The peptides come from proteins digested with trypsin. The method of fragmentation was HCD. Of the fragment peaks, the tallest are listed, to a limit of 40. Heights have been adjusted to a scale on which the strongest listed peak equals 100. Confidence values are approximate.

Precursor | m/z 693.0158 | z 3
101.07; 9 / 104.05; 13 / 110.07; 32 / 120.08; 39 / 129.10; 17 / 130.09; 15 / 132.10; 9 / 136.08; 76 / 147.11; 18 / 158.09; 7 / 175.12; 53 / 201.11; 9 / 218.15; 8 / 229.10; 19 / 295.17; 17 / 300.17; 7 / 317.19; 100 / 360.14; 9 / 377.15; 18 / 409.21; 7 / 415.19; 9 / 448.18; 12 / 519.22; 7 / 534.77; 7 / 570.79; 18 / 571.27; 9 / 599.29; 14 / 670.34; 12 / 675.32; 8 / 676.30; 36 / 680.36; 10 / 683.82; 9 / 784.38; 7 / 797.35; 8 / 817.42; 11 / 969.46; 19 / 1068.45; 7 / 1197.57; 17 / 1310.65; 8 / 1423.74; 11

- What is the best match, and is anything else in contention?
  DRPMAVNGQVEILPMMYL (very strong)

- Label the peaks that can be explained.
  136.08 Y immonium, 969.46 b9, 295.17 y2, 1197.57 b11, 599.29 b11 2+, 104.05 M immonium, 670.34 b6, 817.42 b15-H2O 2+, 1423.74 b13, 132.10 y1, 360.14 PMM internal, 101.07 Q immonium, 571.27 b5, 1310.65 b12, 784.38 b7, 534.77 b10 2+

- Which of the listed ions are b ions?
  b5, b6, b7, b9, b10, b11, b12 and b13.

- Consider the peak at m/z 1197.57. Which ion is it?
  m/z 1197.57 represents b11, namely the first 11 residues (DRPMAVNGQVE), charge 1+.

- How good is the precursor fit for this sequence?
  Error +2.4 ppm vs. calculated m/z 693.0142.